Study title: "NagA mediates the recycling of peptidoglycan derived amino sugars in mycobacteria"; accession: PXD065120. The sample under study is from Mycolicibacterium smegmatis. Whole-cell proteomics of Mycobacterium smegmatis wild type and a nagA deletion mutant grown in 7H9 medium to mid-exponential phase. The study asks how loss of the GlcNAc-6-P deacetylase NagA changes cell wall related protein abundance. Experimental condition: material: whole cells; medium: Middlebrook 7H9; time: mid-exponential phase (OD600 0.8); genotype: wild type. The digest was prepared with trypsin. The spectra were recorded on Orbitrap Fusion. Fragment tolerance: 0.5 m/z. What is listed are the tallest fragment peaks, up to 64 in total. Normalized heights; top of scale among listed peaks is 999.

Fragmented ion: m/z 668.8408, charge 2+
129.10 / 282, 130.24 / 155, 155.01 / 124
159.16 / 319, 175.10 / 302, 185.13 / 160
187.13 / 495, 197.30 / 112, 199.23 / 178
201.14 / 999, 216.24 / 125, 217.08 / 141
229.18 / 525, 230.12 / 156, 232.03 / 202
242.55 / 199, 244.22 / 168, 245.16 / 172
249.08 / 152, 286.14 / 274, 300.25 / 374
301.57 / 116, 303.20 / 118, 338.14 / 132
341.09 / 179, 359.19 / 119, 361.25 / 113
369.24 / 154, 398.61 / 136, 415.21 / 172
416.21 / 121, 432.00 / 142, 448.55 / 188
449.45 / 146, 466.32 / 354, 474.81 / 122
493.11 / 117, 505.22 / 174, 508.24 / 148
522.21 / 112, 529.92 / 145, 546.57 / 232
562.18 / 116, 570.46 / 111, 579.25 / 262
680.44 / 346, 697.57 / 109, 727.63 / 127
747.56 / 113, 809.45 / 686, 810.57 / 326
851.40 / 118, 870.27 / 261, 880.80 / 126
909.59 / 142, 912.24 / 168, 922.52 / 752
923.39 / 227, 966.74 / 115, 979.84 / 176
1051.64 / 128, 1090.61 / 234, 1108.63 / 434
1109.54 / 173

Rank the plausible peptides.
1. DLGELETIQYR, probability 99%

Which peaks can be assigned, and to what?
175.10 [y1], 201.14 [a2], 229.18 [b2], 286.14 [b3], 338.14 [y2], 415.21 [b4], 466.32 [y3], 579.25 [y4], 680.44 [y5], 809.45 [y6], 810.57 [y6 isotope], 922.52 [y7], 923.39 [y7 isotope], 1051.64 [y8], 1090.61 [y9-H2O], 1108.63 [y9], 1109.54 [y9 isotope]

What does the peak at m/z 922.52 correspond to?
It is y7 at m/z 922.52: the last 7 residues (LETIQYR), charge 1+.